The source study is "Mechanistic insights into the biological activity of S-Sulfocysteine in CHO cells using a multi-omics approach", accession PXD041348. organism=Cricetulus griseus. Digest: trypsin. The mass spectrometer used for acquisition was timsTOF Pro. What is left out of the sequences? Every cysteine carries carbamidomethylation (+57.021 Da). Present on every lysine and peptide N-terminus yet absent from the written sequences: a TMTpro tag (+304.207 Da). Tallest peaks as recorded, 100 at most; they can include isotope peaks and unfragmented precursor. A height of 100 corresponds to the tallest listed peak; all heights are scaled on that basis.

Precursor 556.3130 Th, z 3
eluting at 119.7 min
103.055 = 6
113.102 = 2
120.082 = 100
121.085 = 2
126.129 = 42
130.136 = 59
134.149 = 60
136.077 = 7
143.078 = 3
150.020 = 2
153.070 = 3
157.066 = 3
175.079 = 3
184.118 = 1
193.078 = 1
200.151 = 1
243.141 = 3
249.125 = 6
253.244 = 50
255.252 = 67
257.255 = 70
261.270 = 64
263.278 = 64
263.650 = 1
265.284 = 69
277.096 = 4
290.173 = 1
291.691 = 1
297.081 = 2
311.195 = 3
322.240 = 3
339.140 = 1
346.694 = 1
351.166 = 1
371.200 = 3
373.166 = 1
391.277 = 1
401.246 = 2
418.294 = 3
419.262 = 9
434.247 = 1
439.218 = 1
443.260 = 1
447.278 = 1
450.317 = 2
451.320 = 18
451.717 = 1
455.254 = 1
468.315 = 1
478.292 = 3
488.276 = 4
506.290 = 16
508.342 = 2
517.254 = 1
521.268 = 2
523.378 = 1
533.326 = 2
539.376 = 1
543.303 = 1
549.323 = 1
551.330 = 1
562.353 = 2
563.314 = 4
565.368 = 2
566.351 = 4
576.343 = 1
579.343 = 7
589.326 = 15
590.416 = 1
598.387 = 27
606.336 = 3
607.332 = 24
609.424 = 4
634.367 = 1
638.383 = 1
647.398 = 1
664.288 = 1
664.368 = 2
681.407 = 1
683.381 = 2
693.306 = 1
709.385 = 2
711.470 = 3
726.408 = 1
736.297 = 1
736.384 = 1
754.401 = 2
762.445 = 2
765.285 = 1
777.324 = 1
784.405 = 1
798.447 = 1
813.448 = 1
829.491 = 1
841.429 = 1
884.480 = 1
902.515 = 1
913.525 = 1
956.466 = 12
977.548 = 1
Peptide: NSTFSDIFK (99%)
PTMs: only the fixed ones
Elemental formula: C64[13C]14H121N13[15N]4O22
Backbone bonds with an ion: 8 of 8
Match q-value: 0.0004
Protein match: Transketolase (Tkt, G3GUU5)
Organism: Cricetulus griseus
Neutral mass: 1665.917 Da
Order taken from the database: none
Peak identities: 451.32 is y1 | 598.39 is y2 | 711.47 is y3 | 913.53 is y5 | 419.26 is b1 | 506.29 is b2 | 607.33 is b3 | 754.40 is b4 | 841.43 is b5 | 956.47 is b6 | 488.28 is b2-H2O | 589.33 is b3-H2O | 736.38 is b4-H2O | 478.29 is a2 | 579.34 is a3 | 726.41 is a4 | 120.08 is immonium F | 126.13 is tag reporter | 130.14 is tag reporter | 134.15 is tag reporter | 121.09 is immonium F M+1